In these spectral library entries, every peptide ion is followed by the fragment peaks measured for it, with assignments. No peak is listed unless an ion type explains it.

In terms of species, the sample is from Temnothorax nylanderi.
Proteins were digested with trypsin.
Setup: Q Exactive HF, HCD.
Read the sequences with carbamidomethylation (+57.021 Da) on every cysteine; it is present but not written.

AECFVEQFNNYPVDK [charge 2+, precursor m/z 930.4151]
173.092 (I=15) (a2)
201.087 (I=14) (b2)
262.140 (I=29) (y2)
280.113 (I=25) (internal CF-CO)
308.108 (I=22) (internal CF)
312.156 (I=13) (internal PVD)
361.119 (I=48) (b3)
458.262 (I=100) (y4)
508.192 (I=11) (b4)
607.255 (I=13) (b5)
621.323 (I=19) (y5)
849.402 (I=25) (y7)
996.485 (I=17) (y8)
1107.519 (I=11) (y9-NH3)
1124.540 (I=10) (y9)
1253.580 (I=34) (y10)
Conf.: high

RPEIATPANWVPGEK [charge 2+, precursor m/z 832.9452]
159.092 (I=32) (imm W)
258.144 (I=4) (y2-H2O)
284.125 (I=15) (internal PGE)
333.179 (I=10) (y3)
383.206 (I=4) (b3)
412.220 (I=5) (y4-H2O)
430.230 (I=100) (y4)
529.296 (I=4) (y5)
568.797 (I=4) (b10++)
668.373 (I=9) (b6)
824.439 (I=6) (p-NH3++)
836.472 (I=5) (b8)
933.486 (I=3) (b9-NH3)
950.508 (I=27) (b9)
1108.587 (I=7) (a10)
1136.593 (I=16) (b10)
1207.654 (I=41) (a11)
1235.656 (I=45) (b11)
Conf.: high

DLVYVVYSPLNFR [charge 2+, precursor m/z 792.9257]
175.120 (I=9) (y1)
201.124 (I=58) (a2)
213.161 (I=10) (internal LV)
229.118 (I=90) (b2)
235.144 (I=31) (internal VY-CO)
263.139 (I=39) (internal VY)
328.188 (I=85) (b3)
491.250 (I=26) (b4)
590.318 (I=9) (b5)
629.338 (I=10) (y10++)
646.368 (I=28) (y5)
733.403 (I=46) (y6)
896.464 (I=99) (y7)
995.530 (I=100) (y8)
1094.609 (I=56) (y9)
1257.662 (I=58) (y10)
Conf.: high

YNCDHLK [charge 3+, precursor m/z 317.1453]
110.071 (I=12) (imm H)
129.102 (I=12) (y1-H2O)
130.086 (I=10) (y1-NH3)
133.043 (I=4) (imm C(cam))
136.076 (I=100) (imm Y)
147.113 (I=11) (y1)
199.133 (I=1) (y3++)
223.155 (I=2) (internal HL-CO)
225.098 (I=2) (internal DH-CO)
251.151 (I=4) (internal HL)
253.093 (I=5) (internal DH)
256.646 (I=1) (y4++)
260.197 (I=5) (y2)
328.147 (I=4) (y5-NH3++)
336.661 (I=3) (y5++)
366.179 (I=2) (internal DHL)
385.169 (I=3) (y6-NH3++)
397.257 (I=3) (y3)
413.123 (I=6) (internal CDH)
512.281 (I=4) (y4)
526.206 (I=2) (internal CDHL)
672.317 (I=6) (y5)
Conf.: high